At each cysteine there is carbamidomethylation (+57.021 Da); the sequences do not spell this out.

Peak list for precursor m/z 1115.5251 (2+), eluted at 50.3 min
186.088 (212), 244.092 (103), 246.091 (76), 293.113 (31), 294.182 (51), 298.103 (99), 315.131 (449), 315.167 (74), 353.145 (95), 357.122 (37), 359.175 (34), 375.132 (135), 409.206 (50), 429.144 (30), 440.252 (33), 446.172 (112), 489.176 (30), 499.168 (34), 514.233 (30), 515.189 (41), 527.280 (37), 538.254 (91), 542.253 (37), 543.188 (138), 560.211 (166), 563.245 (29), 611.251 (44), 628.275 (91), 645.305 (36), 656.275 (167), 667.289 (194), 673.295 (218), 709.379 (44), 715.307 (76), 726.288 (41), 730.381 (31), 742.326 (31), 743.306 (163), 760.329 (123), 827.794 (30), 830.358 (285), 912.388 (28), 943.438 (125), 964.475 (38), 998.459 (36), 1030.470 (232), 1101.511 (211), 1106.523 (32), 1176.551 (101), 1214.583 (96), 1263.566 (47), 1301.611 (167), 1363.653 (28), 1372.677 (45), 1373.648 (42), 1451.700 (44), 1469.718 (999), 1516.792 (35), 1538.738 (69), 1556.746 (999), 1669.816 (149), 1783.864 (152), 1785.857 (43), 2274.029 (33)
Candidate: ANEMNISPASLASLYEEDFK at M+1
Match confidence: high
Monoisotopic mass: 2228.0307 Da | Matched intensity: 86% | Bonds covered: 17 of 19 | Source protein: Probable cysteine--tRNA ligase, mitochondrial (CARS2, Q9HA77) | Protein positions: 129-148 | Organism: Homo sapiens | Measured neutral mass: 2229.036 Da (M+1 peak) | Order taken from the database: A1-N2, F19-K20
Interpreted peaks: b2 (186.088) | int NE (244.092) | int MN (246.091) | int YE (293.113) | y2 (294.182) | b3-NH3 (298.103) | b3 (315.131) | int NIS (315.167) | int NEM-H2O (357.122) | int MNI (359.175) | int NEM (375.132) | y3 (409.206) | b4-NH3 (429.144) | int PASLA (440.252) | b4 (446.172) | int NEMN (489.176) | int PASLAS (527.280) | y4 (538.254) | b5-NH3 (543.188) | b5 (560.211) | a6 (645.305) | b6-NH3 (656.275) | y5 (667.289) | b6 (673.295) | b7-H2O (742.326) | b7-NH3 (743.306) | b7 (760.329) | y6 (830.358) | y7 (943.438) | y8 (1030.470) | y9 (1101.511) | p-NH3^2 (1106.523) | y10 (1214.583) | y11 (1301.611) | y12 (1372.677) | y13-H2O (1451.700) | y13 (1469.718) | y14-H2O (1538.738) | y14 (1556.746) | y15 (1669.816) | y16 (1783.864)

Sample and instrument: Derived from Homo sapiens. Sample details: run type: fraction series; strain: Hep3B; material: cells; health: hepatocellular carcinoma; method: Q Exactive, data-dependent LC-MS/MS; fraction: fraction 6. Precursor fragmentation: HCD.